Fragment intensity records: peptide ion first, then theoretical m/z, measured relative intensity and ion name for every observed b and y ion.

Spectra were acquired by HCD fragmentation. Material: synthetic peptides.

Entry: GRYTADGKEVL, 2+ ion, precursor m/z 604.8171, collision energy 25
132.102  2% y1;
214.130  1% b2;
231.170  7% y2;
360.213  2% y3;
377.193  1% b3;
425.214  3% b8^2;
478.241  2% b4;
488.308  1% y4;
489.736  49% b9^2;
539.270  100% b10^2;
545.329  8% y5;
549.278  4% b5;
660.356  1% y6;
664.305  18% b6;
721.326  6% b7;
731.393  1% y7;
849.421  13% b8;
978.464  10% b9;
995.504  1% y9;
1077.532  1% b10

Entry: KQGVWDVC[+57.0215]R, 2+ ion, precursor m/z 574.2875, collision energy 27
175.119  6% y1;
257.161  10% b2;
314.182  1% b3;
335.150  4% y2;
368.166  1% y5^2;
413.251  8% b4;
434.218  28% y3;
510.240  12% y8^2;
549.245  14% y4;
599.330  4% b5;
714.357  12% b6;
735.324  42% y5;
813.425  1% b7;
834.393  8% y6;
891.414  100% y7;
973.456  3% b8;
1019.473  57% y8

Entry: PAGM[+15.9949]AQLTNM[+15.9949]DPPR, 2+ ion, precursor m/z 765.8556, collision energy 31
169.097  6% b2;
175.119  9% y1;
226.119  9% b3;
272.172  3% y2;
369.224  100% y3;
373.154  9% b4;
444.191  6% b5;
484.251  3% y4;
544.264  1% y9^2;
572.250  7% b6;
579.782  1% y10^2;
631.287  2% y5;
681.811  1% y12^2;
685.334  6% b7;
717.329  1% y13^2;
745.330  6% y6;
786.381  2% b8;
846.377  14% y7;
900.424  1% b9;
959.461  12% y8;
1047.460  1% b10;
1087.520  8% y9;
1158.557  8% y10;
1162.487  11% b11;
1305.593  1% y11;
1362.614  2% y12;
1433.651  1% y13